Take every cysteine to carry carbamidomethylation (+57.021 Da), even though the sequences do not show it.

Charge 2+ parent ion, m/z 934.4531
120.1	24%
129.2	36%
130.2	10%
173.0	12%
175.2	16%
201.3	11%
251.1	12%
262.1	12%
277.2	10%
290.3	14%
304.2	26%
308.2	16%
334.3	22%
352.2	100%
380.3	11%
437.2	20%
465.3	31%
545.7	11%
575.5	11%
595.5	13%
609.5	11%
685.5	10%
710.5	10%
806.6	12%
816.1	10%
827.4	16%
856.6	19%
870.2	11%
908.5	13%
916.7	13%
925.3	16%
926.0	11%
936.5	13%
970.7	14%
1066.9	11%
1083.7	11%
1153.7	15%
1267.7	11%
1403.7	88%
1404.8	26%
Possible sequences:
#1 ITHIPTGNVVECQDER (90%)
Calculated mass: 1866.8894 Da
Precursor error: +1.2 ppm
Bond coverage: 5 of 15
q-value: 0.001
Protein: Peptide chain release factor 1 (prfA, P57268)
Location: 246-261
Order not fixed by the main ion series: I1-T2, P5-D14
Ion assignments:
175.2 y(1)
304.2 y(2)
334.3 b(3)-H2O
352.2 b(3)
465.3 b(4)
827.4 y(14)^2
925.3 p-H2O^2
1403.7 y(12)
1404.8 y(12) M+1

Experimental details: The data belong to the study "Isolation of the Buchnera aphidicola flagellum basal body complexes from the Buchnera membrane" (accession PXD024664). The sample originates from Buchnera aphidicola str. APS (Acyrthosiphon pisum). Experimental condition: strain: APS (symbiont of Acyrthosiphon pisum); material: Buchnera cells isolated from pea aphids; host: Acyrthosiphon pisum line LSR1, 4th instar. Digestion enzyme: trypsin. Run on Orbitrap Fusion. Low-resolution MS/MS; allow 0.5 m/z on fragment masses.